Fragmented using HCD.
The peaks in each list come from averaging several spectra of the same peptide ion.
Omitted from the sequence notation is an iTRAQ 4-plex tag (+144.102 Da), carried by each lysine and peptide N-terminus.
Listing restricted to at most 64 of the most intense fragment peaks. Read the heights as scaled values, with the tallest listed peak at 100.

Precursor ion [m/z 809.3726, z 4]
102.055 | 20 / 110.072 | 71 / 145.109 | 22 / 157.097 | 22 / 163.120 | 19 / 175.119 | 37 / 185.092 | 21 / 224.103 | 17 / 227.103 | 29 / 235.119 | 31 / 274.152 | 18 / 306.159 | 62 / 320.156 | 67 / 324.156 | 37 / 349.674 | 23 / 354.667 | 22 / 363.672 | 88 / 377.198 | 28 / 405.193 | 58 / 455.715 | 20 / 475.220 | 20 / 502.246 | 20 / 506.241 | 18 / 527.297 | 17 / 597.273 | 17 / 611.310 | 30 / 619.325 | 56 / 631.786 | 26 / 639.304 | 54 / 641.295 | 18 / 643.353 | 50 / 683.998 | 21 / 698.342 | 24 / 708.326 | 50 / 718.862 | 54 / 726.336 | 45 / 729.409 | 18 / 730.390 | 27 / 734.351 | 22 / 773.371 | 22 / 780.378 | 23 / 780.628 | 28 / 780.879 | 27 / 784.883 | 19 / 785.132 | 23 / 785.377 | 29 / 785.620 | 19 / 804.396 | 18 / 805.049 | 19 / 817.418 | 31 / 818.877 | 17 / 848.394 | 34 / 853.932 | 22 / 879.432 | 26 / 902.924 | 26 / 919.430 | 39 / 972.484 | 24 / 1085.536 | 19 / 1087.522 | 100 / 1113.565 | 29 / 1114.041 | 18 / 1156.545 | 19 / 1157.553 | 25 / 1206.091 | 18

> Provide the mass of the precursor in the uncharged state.
Neutral mass = 4 × (m/z − 1.00728) = 3233.461 Da.

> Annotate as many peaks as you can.
y10 at 1087.522; b5²⁺ at 363.672; immonium H at 110.072; b4²⁺ at 320.156; b2 at 405.193; y5 at 619.325; b4 at 639.304; b5-H2O at 708.326; b5 at 726.336; y8 at 919.430; y1 at 175.119; y7 at 848.394; int. PH at 235.119; a4 at 611.310; precursor-H3PO4⁴⁺ 2nd isotope at 785.377; int. PE at 227.103; y3 at 377.198; y15-H3PO4²⁺ at 879.432; b11-H2O²⁺ at 631.786; y21-H3PO4²⁺ at 1157.553; a5 at 698.342; precursor-H3PO4⁴⁺ isotope at 785.132; y6 at 734.351; int. SP-CO at 157.097; intact tag at 145.109; b5-H2O²⁺ at 354.667; int. SP at 185.092; b3 at 502.246; b7²⁺ at 455.715; b8-H2O²⁺ at 475.220; immonium E at 102.055; y11-H3PO4 at 1156.545; precursor-H3PO4⁴⁺ at 784.883; y19-H3PO4²⁺ at 1085.536; precursor-H3PO4⁴⁺ 3rd isotope at 785.620; b1 at 274.152; y22-H3PO4²⁺ at 1206.091; y4 at 506.241; b10²⁺ at 597.273

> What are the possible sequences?
EMPHSPSGPESVVKDDS(ph)PAANDLEMAR
Chance of being right: 90%
Lower-ranked matches: EMPHSPSGPES(ph)VVKDDSPAANDLEMAR 5%
The site of the modification is ambiguous.